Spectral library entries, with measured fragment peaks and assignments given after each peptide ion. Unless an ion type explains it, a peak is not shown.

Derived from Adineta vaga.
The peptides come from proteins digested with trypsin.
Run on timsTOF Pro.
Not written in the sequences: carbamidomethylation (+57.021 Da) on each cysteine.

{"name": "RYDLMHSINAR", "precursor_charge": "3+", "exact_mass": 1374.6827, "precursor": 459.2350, "ions": {"343.174": [5, "y3-NH3"], "360.203": [9, "y3"], "417.191": [4, "b3-H2O"], "418.172": [9, "b3-NH3"], "435.199": [67, "b3"], "452.209": [9, "b7^2"], "473.284": [23, "y4"], "520.287": [12, "a4"], "531.255": [9, "b4-NH3"], "542.295": [9, "y5-H2O"], "548.283": [64, "b4"], "560.316": [91, "y5"], "651.327": [60, "a5"], "679.326": [100, "b5"], "679.362": [4, "y6-H2O"], "697.373": [30, "y6"], "810.401": [5, "y7-H2O"], "828.412": [5, "y7"], "885.413": [6, "b7-H2O"], "903.410": [9, "b7"]}}
How sure: secure

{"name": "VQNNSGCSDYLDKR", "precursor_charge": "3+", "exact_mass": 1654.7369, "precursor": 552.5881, "ions": {"303.214": [50, "y2"], "418.242": [17, "y3"], "531.326": [45, "y4"], "649.285": [15, "y11-NH3^2"], "657.793": [35, "y11^2"], "694.390": [58, "y5"], "706.301": [31, "y12-NH3^2"], "778.845": [9, "y13^2"], "809.415": [40, "y6"], "878.439": [8, "y7-H2O"], "896.450": [61, "y7"], "945.335": [12, "b9-NH3"], "1056.480": [29, "y8"], "1113.499": [78, "y9"], "1200.536": [70, "y10"], "1428.621": [100, "y12"], "1538.669": [32, "y13-H2O"]}}
How sure: secure

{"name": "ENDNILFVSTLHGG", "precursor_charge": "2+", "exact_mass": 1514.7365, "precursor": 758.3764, "ions": {"270.120": [8, "y3"], "439.231": [7, "internal STLH"], "445.165": [7, "a4"], "455.152": [14, "b4-H2O"], "456.139": [19, "b4-NH3"], "473.164": [23, "b4"], "484.253": [10, "y5"], "558.253": [16, "a5"], "568.235": [36, "b5-H2O"], "569.223": [16, "b5-NH3"], "571.284": [60, "y6"], "586.247": [34, "b5"], "670.350": [55, "y7"], "671.337": [7, "a6"], "699.333": [11, "b6"], "817.420": [88, "y8"], "930.505": [100, "y9"], "1043.588": [16, "y10"], "1272.656": [7, "y12"]}}
How sure: secure